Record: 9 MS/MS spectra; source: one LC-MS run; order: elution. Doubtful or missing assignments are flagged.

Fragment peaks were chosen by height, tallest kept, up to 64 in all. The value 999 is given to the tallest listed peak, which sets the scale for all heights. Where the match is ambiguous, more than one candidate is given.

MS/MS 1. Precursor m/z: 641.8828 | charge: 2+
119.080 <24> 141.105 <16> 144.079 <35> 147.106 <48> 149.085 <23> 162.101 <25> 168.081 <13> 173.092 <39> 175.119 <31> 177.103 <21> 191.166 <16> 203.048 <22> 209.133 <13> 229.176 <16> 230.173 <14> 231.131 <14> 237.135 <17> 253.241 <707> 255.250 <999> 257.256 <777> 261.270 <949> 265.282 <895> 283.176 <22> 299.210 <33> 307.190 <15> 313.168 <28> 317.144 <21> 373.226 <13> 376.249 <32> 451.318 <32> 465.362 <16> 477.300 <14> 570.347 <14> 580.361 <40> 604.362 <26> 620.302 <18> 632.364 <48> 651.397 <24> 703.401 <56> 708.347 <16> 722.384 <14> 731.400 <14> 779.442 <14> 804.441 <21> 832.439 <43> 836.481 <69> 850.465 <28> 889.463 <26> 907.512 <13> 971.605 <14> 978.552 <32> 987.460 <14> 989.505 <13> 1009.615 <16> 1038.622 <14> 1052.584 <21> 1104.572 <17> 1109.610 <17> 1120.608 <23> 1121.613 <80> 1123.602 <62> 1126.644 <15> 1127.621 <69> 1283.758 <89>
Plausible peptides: {"(tmtpro)-AAGQAEK(tmtpro)": 0.55}
Observed mass: 1281.751 Da
Annotated peaks:
376.249,b1
451.318,y1
580.361,y2
632.364,b4
651.397,y3
703.401,b5
832.439,b6
836.481,y5
907.512,y6

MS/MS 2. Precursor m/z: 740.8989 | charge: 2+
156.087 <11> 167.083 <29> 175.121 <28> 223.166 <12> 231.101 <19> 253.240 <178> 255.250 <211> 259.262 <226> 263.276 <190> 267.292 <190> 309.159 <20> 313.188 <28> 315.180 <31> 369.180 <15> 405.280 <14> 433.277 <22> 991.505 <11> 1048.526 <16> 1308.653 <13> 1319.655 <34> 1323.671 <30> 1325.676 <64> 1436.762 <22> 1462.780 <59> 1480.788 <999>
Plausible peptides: {"(tmtpro)-QGPSLTTTESR": 0.80}
Observed mass: 1479.783 Da
Annotated peaks:
175.121,y1
405.280,a1
433.277,b1
991.505,y9
1048.526,y10
1480.788,p

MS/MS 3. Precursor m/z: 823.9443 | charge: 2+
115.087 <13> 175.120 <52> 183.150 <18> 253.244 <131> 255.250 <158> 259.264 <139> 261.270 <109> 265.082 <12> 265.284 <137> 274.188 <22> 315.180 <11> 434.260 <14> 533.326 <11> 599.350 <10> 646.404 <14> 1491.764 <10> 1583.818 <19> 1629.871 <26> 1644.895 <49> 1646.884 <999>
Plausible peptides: {"(tmtpro)-EVIQNC(cam)PIDVR": 0.90}
Modified residues: a TMTpro tag on the N-terminus and carbamidomethylation on C6 | Precursor mass error: -2.5 ppm | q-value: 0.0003 | Observed mass: 1645.874 Da | Peptide ends: one end was not made by the enzyme
Annotated peaks:
175.120,y1
274.188,y2
434.260,b1
533.326,b2
599.350,y5
646.404,b3
1646.884,p

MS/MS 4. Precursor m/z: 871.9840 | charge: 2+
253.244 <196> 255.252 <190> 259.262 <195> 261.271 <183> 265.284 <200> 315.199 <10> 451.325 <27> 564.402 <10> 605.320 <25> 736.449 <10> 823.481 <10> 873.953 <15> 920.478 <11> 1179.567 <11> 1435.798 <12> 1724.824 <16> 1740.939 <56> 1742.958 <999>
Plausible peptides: {"(tmtpro)-QGDLAMSGDIK(tmtpro)": 0.90}
Modified residues: a TMTpro tag on the N-terminus and a TMTpro tag on K11 | Precursor mass error: +0.3 ppm | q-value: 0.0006 | Observed mass: 1741.953 Da | Peptide ends: one end was not made by the enzyme
Annotated peaks:
564.402,y2
605.320,b3
736.449,y4
823.481,y5
920.478,b6
1179.567,b9
1742.958,p

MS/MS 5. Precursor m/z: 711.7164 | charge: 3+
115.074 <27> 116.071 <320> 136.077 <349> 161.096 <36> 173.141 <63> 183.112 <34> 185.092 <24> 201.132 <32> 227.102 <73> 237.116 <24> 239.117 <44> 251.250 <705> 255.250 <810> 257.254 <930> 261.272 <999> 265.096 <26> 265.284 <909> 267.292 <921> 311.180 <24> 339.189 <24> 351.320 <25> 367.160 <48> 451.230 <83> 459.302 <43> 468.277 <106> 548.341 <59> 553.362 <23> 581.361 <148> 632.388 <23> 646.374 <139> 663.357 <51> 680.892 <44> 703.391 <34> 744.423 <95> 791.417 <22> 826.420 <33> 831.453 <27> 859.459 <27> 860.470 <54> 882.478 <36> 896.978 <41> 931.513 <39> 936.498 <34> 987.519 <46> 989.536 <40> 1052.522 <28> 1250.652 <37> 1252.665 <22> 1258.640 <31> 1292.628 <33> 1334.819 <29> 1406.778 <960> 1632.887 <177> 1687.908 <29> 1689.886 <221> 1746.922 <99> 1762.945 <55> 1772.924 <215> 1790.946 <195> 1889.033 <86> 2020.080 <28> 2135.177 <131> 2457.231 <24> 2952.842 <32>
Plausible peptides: {"(tmtpro)-YIYDK(tmtpro)DPEGTVQP": 0.99}
Modified residues: a TMTpro tag on the N-terminus and a TMTpro tag on K5 | Precursor mass error: -0.6 ppm | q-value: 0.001 | Observed mass: 2132.127 Da | Peptide ends: one end was not made by the enzyme
Annotated peaks:
116.071,y1
136.077,Imm-Y
227.102,y2-NH3
468.277,b1
553.362,a2
581.361,b2
646.374,b5++
744.423,b3
826.420,int(YDK(tmtpro)D)
831.453,a4
859.459,b4
936.498,b11-H2O++
1406.778,b6
1632.887,b8
1689.886,b9
1762.945,a10
1772.924,b10-H2O
1790.946,b10

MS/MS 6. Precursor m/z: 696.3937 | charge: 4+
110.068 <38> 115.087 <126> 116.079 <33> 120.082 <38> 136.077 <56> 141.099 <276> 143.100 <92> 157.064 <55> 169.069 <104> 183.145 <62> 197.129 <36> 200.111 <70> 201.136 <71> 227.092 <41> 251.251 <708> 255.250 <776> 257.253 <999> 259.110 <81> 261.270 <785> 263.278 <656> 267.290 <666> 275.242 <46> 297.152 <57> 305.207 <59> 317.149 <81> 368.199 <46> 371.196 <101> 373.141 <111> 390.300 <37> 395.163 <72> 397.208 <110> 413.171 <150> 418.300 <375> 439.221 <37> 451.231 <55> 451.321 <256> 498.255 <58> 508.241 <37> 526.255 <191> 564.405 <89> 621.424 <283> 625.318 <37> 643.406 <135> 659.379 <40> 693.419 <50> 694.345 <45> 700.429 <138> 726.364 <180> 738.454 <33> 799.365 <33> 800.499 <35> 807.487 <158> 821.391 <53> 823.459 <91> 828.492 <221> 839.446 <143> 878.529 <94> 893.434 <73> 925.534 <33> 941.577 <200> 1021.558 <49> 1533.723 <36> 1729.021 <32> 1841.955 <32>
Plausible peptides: {"(tmtpro)-LPQGQLPEGELPAQAAAGADLK(tmtpro)": 0.90}
Modified residues: a TMTpro tag on the N-terminus and a TMTpro tag on K22 | Precursor mass error: -2.3 ppm | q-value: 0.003 | Species: Cricetulus griseus | Observed mass: 2781.546 Da | Peptide ends: one end was not made by the enzyme
Annotated peaks:
390.300,a1
418.300,b1
451.321,y1
564.405,y2
643.406,b3
700.429,b4
800.499,a5
807.487,y5
828.492,b5
878.529,y6
941.577,b6

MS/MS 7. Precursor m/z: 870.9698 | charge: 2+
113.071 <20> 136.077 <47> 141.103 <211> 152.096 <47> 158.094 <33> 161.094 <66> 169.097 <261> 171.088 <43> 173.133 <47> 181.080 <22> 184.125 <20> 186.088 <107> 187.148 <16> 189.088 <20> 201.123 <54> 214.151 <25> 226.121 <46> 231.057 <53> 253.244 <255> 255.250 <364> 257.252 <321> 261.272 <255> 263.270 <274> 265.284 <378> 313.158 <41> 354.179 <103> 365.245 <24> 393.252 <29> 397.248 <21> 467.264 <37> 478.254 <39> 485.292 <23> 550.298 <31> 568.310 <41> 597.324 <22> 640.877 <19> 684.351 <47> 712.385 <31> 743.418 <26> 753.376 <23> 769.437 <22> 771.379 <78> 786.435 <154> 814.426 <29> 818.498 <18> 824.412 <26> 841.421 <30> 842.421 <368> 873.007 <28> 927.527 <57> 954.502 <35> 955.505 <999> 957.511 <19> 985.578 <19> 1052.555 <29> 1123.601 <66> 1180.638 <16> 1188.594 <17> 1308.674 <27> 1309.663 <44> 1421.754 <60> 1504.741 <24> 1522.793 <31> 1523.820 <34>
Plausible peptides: {"(tmtpro)-YESSALPAGQLTSL": 0.99}
Modified residues: a TMTpro tag on the N-terminus | Precursor mass error: -0.9 ppm | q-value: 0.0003 | Observed mass: 1739.925 Da | Peptide ends: one end was not made by the enzyme
Annotated peaks:
136.077,Imm-Y
201.123,y2-H2O
354.179,int(PAGQ)
467.264,int(PAGQL)
568.310,int(PAGQLT)
597.324,b2
684.351,b3
753.376,b4-H2O
771.379,b4
786.435,y8
814.426,a5
824.412,b5-H2O
842.421,b5
955.505,b6
1052.555,b7
1123.601,b8
1308.674,b10
1421.754,b11
1522.793,b12

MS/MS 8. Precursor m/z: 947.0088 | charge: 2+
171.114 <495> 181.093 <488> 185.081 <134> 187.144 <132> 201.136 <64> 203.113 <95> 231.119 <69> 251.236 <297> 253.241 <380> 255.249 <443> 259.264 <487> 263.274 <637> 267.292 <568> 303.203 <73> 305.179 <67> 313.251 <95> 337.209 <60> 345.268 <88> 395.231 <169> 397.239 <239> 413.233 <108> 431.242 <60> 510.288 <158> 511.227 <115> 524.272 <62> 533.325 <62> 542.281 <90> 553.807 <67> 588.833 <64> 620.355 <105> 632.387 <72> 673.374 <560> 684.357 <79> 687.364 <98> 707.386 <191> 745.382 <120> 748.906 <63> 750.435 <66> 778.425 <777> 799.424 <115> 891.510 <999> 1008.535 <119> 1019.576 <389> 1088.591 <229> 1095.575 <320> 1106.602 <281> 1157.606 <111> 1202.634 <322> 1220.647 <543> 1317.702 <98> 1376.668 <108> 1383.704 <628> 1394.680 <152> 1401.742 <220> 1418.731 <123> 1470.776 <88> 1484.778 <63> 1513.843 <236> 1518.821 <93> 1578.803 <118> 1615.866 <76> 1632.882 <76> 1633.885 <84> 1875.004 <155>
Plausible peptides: {"(tmtpro)-DISSAIQSNPTLTEL": 0.99}
Modified residues: a TMTpro tag on the N-terminus | Precursor mass error: -1.7 ppm | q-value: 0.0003 | Species: Cricetulus griseus | Observed mass: 1892.003 Da | Peptide ends: one end was not made by the enzyme
Annotated peaks:
533.325,b2
542.281,int(PTLTE)
620.355,b3
673.374,y6
707.386,b4
750.435,a5
778.425,b5
891.510,b6
1019.576,b7
1088.591,b8-H2O
1106.602,b8
1202.634,b9-H2O
1220.647,b9
1317.702,b10
1401.742,b11-NH3
1418.731,b11
1513.843,b12-H2O
1615.866,b13-NH3
1632.882,b13
1633.885,b13 isotope

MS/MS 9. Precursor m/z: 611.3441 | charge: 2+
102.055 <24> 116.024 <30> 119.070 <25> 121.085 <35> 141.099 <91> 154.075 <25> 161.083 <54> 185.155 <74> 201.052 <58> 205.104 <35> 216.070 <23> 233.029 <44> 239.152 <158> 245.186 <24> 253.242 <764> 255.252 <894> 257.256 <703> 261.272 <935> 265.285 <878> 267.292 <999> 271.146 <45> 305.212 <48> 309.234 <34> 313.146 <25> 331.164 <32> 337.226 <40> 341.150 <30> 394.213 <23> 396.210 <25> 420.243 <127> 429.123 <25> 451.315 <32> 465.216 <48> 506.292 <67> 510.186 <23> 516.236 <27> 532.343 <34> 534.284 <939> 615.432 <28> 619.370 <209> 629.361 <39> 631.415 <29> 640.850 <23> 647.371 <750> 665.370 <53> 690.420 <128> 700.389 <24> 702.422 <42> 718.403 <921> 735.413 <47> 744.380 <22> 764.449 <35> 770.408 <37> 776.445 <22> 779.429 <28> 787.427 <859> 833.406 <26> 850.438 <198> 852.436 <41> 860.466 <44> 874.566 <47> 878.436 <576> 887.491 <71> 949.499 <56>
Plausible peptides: {"(tmtpro)-DNIAC(cam)VIL": 0.95}
Modified residues: a TMTpro tag on the N-terminus and carbamidomethylation on C5 | Precursor mass error: -1.9 ppm | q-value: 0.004 | Observed mass: 1220.674 Da | Peptide ends: one end was not made by the enzyme
Annotated peaks:
245.186,y2
305.212,whole tag
420.243,b1
506.292,a2
534.284,b2
619.370,a3
629.361,b3-H2O
647.371,b3
700.389,b4-H2O
718.403,b4
850.438,a5
878.436,b5

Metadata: The sample analysed here came from Cricetulus griseus. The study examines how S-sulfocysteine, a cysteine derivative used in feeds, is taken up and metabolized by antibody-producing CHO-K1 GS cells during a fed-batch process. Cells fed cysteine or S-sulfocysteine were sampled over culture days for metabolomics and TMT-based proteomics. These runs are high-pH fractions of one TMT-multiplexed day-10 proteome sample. Peptides were produced with trypsin as the protease. Instrument: timsTOF Pro.